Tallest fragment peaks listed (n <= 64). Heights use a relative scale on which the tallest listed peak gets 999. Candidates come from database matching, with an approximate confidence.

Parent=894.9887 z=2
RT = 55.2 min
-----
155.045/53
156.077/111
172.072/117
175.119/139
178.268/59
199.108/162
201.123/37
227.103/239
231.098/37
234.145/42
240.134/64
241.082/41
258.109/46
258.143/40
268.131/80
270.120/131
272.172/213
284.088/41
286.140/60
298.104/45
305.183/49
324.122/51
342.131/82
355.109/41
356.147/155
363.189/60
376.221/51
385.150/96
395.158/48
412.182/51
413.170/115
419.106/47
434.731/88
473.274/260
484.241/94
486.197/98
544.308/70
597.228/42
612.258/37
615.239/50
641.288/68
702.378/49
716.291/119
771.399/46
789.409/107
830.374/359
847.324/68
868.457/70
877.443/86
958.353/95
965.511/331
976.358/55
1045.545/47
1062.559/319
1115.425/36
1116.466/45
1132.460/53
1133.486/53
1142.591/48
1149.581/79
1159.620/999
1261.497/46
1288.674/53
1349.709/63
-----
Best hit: KLPTSLSSSVSSAAPAASK
Certainty: near certain, 99%
Lower-ranked matches: none
Modified residues: none
Matched intensity: 17%
Cleavages seen: 10 of 18
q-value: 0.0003
Source protein: Translation elongation factor EF1B beta/delta subunit guanine nucleotide exchange domain-containing protein (g.14275, A0A1B6FA78)
Residues: 76-94
Observed mass: 1787.963 Da
Peak identities:
ion	m/z
y2	234.145
y3	305.183
y4	376.221
y5	473.274
y6	544.308
y8	702.378
y9-H2O	771.399
y9	789.409
y12	1062.559
y13	1149.581
y15	1349.709

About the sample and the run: Recorded for this sample: organism: Cuerna striata; material: spermatostyles (pooled from several males); extract: SDS-PAGE gel slice, in-gel tryptic digest; fraction: gel slice 4. Protease used: trypsin. Measurements were performed with Orbitrap Fusion Lumos as the instrument.